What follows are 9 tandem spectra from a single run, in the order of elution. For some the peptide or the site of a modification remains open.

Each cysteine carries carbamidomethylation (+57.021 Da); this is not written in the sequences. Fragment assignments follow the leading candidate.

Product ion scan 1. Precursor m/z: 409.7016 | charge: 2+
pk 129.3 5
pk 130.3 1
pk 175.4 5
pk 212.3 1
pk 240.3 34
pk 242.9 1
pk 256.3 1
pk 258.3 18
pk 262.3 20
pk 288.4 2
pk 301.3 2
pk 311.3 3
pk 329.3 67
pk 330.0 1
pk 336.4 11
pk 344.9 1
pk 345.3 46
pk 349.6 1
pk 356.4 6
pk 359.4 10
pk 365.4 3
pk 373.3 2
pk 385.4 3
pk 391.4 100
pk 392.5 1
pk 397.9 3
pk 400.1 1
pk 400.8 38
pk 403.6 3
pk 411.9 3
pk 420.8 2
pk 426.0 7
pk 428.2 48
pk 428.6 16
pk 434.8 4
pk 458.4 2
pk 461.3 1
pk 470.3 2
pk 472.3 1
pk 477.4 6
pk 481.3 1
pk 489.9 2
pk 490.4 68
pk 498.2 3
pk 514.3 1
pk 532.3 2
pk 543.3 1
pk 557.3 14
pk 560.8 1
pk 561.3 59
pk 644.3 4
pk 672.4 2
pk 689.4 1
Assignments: -
Possible peptides: no confident match

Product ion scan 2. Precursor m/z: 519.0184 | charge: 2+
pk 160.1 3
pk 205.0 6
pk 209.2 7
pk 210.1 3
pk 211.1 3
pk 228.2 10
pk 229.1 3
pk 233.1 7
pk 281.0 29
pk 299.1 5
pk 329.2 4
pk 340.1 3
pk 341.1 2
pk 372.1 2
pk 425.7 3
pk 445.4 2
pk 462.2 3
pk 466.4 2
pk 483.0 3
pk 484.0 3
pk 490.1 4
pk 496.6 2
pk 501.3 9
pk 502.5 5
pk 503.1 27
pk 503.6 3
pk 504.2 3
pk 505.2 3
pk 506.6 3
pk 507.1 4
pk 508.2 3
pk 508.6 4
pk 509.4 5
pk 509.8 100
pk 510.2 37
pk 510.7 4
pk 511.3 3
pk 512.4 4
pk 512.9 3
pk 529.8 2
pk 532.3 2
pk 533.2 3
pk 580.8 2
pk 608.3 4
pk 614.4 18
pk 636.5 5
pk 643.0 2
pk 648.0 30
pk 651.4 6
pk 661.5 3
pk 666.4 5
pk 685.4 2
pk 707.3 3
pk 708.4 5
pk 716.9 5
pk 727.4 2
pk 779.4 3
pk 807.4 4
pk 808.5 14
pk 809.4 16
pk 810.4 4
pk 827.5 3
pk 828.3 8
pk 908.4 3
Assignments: -
Possible peptides: not identified

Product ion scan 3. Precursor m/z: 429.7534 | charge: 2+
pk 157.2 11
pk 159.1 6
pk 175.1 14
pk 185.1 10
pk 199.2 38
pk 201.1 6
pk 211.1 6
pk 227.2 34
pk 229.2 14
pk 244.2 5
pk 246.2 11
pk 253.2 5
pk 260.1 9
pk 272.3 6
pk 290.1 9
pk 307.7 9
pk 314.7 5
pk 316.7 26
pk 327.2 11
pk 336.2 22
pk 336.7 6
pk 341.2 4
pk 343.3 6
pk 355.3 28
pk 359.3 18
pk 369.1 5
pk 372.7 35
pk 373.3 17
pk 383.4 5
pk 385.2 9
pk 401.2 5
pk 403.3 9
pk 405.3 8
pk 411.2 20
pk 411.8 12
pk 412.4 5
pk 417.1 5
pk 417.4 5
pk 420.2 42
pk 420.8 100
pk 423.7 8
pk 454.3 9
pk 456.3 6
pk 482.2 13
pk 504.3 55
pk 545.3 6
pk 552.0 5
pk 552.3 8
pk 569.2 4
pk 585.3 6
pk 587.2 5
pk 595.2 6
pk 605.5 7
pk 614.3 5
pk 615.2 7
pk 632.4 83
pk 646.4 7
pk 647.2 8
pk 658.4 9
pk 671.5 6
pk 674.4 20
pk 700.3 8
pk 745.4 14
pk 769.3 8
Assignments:
157.2 → y1-H2O
175.1 → y1
199.2 → a2
227.2 → b2
290.1 → y2
316.7 → y5^2+
327.2 → a3
355.3 → b3
373.3 → y6^2+
385.2 → y3-H2O
403.3 → y3
420.8 → precursor-H2O^2+
456.3 → b4
504.3 → y4
552.3 → b5-NH3
614.3 → y5-H2O
632.4 → y5
745.4 → y6
Possible peptides:
* LLQTIDR	leaning, 80%
* LIQTLDR	doubtful, 10%
These differ only by I and L, which have the same mass.

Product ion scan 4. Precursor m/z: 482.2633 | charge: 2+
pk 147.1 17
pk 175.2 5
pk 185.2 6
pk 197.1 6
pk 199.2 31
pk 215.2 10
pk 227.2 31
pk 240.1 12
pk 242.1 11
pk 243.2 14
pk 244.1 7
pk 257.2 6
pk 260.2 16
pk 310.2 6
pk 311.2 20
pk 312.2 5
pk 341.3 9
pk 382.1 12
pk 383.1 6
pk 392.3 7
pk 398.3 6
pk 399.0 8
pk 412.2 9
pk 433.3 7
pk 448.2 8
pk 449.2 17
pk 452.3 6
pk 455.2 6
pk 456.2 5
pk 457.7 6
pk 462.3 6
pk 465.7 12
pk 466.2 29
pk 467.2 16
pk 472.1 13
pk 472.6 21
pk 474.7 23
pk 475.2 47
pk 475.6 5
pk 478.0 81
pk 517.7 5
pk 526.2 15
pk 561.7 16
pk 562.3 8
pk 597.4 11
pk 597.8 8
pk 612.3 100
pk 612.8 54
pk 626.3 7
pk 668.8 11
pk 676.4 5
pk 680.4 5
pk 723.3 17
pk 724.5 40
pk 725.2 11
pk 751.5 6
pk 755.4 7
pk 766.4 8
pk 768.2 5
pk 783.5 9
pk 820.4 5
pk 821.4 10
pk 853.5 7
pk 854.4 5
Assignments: -
Possible peptides: no peptide assigned

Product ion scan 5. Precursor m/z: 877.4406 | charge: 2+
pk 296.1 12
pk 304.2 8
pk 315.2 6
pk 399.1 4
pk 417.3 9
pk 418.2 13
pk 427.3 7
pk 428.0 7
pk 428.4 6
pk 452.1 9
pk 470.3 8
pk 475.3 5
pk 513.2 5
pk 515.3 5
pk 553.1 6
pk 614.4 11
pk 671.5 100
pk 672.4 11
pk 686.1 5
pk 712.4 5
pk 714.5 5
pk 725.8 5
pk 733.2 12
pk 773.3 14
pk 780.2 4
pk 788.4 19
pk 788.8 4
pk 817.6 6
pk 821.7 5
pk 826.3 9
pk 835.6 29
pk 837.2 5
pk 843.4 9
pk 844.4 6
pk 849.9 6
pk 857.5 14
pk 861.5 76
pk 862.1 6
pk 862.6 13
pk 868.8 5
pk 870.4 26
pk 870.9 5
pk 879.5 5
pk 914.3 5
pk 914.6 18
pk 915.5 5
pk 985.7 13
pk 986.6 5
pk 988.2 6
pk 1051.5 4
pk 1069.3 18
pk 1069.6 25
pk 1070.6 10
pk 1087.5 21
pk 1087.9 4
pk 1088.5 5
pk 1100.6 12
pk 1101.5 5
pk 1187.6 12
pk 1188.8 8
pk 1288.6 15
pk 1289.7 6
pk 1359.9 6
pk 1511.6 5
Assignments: -
Possible peptides: not identified

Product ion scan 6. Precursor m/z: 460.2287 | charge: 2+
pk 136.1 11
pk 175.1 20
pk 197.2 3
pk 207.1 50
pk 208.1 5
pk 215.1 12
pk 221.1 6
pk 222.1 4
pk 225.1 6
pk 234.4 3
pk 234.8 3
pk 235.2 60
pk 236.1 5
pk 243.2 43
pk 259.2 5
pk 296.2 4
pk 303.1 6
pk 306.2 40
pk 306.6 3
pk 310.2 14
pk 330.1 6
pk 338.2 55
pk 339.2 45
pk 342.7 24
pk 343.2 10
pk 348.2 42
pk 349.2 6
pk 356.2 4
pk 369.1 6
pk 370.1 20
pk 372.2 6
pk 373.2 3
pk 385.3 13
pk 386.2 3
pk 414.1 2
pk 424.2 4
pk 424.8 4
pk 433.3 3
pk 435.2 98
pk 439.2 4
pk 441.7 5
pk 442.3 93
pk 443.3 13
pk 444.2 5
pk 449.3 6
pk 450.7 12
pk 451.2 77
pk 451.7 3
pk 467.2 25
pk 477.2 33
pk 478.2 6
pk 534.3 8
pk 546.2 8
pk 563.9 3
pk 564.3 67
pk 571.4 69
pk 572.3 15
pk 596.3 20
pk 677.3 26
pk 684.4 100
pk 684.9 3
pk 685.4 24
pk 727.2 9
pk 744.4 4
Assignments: -
Possible peptides: no confident match

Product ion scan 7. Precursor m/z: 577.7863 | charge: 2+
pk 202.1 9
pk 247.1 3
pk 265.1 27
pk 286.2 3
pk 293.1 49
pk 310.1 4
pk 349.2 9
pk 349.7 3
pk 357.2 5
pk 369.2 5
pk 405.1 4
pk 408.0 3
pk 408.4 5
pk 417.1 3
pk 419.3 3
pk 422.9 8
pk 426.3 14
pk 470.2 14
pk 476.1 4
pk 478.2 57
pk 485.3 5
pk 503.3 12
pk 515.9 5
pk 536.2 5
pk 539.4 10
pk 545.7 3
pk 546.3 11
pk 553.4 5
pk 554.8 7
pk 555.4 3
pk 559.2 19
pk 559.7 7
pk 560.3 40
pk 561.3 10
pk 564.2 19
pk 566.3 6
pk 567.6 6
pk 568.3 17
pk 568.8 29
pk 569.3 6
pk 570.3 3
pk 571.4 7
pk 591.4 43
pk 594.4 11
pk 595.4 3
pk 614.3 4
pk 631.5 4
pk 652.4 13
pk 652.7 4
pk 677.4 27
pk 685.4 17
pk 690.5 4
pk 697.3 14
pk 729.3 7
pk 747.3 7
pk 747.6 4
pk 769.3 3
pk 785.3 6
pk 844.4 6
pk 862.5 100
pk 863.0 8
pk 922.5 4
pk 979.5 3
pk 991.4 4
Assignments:
349.2 → b4
478.2 → y3 or b5
568.8 → precursor-H2O^2+
677.4 → y5 or b7
Possible peptides:
* M[Oxidation]GSGEAKRFR	tentative, 45%
* anything else	tentative, 55%

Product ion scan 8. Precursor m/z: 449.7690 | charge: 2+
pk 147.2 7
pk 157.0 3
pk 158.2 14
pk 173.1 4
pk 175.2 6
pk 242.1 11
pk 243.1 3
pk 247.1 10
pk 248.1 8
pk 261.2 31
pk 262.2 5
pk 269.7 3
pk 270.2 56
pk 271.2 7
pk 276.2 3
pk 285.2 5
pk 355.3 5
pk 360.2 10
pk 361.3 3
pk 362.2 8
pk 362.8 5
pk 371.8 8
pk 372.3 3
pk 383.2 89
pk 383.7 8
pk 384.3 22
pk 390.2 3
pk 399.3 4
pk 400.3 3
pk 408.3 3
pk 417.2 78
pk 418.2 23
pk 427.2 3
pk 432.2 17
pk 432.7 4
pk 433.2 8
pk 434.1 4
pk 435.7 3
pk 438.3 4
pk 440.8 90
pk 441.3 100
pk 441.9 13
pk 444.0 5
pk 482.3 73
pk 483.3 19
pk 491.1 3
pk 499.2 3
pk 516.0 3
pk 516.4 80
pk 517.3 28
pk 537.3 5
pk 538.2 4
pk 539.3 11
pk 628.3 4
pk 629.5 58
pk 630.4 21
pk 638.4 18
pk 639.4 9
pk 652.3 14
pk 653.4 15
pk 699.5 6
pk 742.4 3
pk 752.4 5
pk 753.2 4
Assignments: -
Possible peptides: no reliable match

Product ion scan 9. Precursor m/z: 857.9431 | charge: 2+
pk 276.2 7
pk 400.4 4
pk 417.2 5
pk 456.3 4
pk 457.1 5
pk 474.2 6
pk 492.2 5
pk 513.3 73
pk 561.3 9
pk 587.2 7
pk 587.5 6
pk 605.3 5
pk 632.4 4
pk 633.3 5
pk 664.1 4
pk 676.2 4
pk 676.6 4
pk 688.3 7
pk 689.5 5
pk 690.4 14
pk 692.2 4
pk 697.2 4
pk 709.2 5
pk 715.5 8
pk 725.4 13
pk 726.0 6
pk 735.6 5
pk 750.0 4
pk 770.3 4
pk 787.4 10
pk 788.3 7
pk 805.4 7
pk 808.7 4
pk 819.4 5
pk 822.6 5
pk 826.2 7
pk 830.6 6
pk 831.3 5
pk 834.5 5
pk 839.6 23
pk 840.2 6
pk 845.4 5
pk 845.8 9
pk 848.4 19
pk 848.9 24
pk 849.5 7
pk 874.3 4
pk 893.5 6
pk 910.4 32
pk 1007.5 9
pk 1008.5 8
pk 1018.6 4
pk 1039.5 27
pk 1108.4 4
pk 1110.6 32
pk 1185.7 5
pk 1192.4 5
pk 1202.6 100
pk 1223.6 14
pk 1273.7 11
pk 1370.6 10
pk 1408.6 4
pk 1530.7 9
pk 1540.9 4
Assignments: -
Possible peptides: not identified

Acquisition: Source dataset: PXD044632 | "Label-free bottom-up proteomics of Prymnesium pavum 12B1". Sample: Prymnesium parvum. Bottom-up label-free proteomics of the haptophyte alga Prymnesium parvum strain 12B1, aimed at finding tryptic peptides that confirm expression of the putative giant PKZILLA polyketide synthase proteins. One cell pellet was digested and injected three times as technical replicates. Recorded for this sample: strain: 12B1; material: lyophilized cell pellet; extract: tryptic peptides (urea/SDS lysate). The peptides come from proteins digested with trypsin. Precursors were fragmented using CID; instrument: Orbitrap Fusion. MS2 resolution: low (0.5 m/z tolerance).